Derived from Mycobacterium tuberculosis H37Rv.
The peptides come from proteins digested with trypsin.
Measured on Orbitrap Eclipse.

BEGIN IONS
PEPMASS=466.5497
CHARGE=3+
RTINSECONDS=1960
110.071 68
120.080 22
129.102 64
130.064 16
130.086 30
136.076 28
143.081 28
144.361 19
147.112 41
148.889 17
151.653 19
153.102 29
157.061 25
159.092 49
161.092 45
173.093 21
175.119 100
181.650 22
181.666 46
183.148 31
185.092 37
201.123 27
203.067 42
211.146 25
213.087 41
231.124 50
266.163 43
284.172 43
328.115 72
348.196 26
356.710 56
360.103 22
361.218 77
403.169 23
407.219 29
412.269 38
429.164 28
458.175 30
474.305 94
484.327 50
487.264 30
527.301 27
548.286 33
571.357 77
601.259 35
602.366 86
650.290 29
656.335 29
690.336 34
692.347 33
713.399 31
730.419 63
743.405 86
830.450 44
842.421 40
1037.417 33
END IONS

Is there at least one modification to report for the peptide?
No, there is none to report.

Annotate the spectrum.
y1: 147.11
y2: 284.17
y3: 412.27
y4: 527.30
y5: 656.34
y6: 842.42
y9++: 601.26
y1-H2O: 129.10
y1-NH3: 130.09
y2-H2O: 266.16
imm(H): 110.07
imm(W): 159.09

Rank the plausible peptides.
1. VPDDEWEDKHK, 0.99
Likely also present: SDQQLSVR [z=2] - y1 175.12, b2 203.07, y3 361.22, y4 474.31, y5 602.37, y6 730.42